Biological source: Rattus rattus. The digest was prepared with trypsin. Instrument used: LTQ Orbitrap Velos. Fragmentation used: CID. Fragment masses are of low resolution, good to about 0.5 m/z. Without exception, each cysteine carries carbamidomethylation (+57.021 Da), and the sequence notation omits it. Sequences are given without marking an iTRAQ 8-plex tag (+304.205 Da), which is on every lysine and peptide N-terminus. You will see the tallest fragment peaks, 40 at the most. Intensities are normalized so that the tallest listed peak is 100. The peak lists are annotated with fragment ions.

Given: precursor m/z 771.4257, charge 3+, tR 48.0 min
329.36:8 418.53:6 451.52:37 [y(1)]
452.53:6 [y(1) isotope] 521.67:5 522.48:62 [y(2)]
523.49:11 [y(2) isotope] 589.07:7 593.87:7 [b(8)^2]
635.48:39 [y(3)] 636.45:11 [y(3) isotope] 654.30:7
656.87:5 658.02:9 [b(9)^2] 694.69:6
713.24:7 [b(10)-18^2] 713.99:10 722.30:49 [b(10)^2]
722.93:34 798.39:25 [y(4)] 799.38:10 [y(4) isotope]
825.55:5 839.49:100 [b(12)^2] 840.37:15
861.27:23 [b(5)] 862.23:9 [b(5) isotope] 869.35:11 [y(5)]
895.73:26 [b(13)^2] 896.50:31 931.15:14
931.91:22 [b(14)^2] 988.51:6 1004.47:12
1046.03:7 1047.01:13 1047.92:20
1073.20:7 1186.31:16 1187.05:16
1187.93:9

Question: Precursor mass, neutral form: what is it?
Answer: 2311.255 Da, i.e. (m/z − 1.00728) × 3.

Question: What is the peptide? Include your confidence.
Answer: LAEENPDLQEAYIAK [firm]

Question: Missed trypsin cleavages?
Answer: No, none.

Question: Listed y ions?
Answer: y1, y2, y3, y4 and y5.